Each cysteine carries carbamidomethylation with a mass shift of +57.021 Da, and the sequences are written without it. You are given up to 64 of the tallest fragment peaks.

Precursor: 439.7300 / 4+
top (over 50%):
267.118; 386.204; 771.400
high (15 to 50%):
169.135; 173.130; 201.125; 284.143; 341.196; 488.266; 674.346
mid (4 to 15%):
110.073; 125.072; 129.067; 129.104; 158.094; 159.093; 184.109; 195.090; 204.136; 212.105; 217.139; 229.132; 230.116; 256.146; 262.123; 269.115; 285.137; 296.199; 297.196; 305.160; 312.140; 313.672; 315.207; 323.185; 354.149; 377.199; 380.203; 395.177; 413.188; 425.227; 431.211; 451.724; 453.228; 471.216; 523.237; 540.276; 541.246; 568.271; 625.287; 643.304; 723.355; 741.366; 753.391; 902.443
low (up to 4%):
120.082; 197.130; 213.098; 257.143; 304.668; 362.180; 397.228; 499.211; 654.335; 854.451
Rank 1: [Acetyl]-SADPKLSLMPWFHGK
Confidence: 0.99
Modifications: acetylation on the N-terminus | Calculated mass: 1754.8814 Da | Matched intensity: 57% | Organism: Homo sapiens | Order not fixed by the main ion series: S1-L8, G14-K15
Peak labels:
m/z 110.073: Imm-H
m/z 120.082: Imm-F
m/z 129.104: y1-H2O
m/z 159.093: Imm-W
m/z 173.130: int. LS-CO
m/z 195.090: int. HG
m/z 201.125: int. LS
m/z 204.136: y2
m/z 256.146: int. PW-CO
m/z 257.143: int. FH-CO
m/z 284.143: int. PW
m/z 285.137: int. FH
m/z 323.185: y3-H2O
m/z 341.196: y3
m/z 386.204: y6^2
m/z 431.211: int. PWF
m/z 451.724: y7^2
m/z 471.216: int. WFH
m/z 488.266: y4
m/z 568.271: int. PWFH
m/z 674.346: y5
m/z 771.400: y6
m/z 902.443: y7

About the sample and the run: The biological source of the sample is Homo sapiens. Precursors were fragmented using HCD.